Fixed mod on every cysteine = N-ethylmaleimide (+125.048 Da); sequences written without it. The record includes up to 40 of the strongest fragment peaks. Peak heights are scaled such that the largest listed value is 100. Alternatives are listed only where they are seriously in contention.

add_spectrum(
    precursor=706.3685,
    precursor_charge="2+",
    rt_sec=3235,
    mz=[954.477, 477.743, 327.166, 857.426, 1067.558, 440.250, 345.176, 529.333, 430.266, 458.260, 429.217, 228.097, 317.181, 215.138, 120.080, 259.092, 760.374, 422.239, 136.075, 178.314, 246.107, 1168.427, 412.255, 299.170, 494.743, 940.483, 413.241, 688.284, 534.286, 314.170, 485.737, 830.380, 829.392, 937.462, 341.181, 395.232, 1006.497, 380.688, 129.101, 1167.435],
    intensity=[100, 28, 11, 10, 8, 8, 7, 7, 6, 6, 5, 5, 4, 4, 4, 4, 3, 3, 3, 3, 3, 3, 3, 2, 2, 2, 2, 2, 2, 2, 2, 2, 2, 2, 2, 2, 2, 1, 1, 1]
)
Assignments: y6 at 760.374, y6 2+ at 380.688, y7 +P at 857.426, y7 2+ at 429.217, y8 +P at 954.477, y8 2+ at 477.743, y9 +L at 1067.558, y9 2+ at 534.286, b3 +TGS at 246.107, b4 +V at 345.176, b5 +L at 458.260, b3-H2O at 228.097, b4-H2O at 327.166, b5-H2O at 440.250, a4 at 317.181, a5 at 430.266
Putative peptide: TGSVLPPPSQWSR (prob. 90%)
Elemental formula: C63H98N18O19 | Calculated monoisotopic mass: 1410.7256 Da | Matched intensity: 77% | Cleavages seen: 5 of 12 | Order taken from the database: T1-S3, P8-R13

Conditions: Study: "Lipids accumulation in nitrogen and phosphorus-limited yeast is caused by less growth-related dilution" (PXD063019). Species listed for the study: Yarrowia lipolytica and Rhodotorula toruloides. Experimental condition: strain: IFO0880; material: cells; method: label-free data-dependent acquisition, Orbitrap Fusion Lumos. Protease for the digest: trypsin. Fragment ions were generated by HCD.